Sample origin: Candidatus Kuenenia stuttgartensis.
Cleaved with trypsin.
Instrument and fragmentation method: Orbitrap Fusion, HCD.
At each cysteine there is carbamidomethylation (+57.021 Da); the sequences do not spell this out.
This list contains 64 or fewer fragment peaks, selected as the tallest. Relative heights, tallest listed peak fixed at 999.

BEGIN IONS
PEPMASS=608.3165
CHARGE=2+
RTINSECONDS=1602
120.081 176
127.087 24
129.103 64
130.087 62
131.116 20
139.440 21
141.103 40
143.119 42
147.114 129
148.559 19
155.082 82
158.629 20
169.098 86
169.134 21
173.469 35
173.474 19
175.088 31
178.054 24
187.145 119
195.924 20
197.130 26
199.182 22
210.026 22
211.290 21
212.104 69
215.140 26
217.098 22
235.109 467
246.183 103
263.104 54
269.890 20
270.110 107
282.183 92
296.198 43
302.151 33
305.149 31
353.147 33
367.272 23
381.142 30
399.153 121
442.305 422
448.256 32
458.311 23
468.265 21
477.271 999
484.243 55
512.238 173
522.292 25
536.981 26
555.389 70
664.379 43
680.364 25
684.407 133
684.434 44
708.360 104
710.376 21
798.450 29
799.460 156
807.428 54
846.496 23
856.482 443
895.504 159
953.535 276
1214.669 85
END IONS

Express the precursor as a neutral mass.
1214.618 Da, where the mass equals 2 times (m/z − 1.00728).

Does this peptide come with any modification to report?
No modifications to list.

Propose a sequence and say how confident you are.
#1 DFPGDEIPVVK - confident

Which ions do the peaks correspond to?
imm F at 120.081, int PG-CO at 127.087, y1-H2O at 129.103, y1-NH3 at 130.087, y1 at 147.114, int PG at 155.082, int PV-CO at 169.134, int PV at 197.130, a2 at 235.109, y2 at 246.183, b2 at 263.104, int PGD at 270.110, int PVV at 296.198, int FPG at 302.151, int PGDE at 399.153, y4 at 442.305, y9-H2O(2+) at 468.265, y9(2+) at 477.271, int PGDEI at 512.238, y5 at 555.389, y6 at 684.434, y7 at 799.460, y8 at 856.482, y9 at 953.535

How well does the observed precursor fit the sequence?
+0.1 ppm, based on a calculated m/z of 608.3164.

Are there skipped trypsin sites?
Missed sites: 0.

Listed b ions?
b2.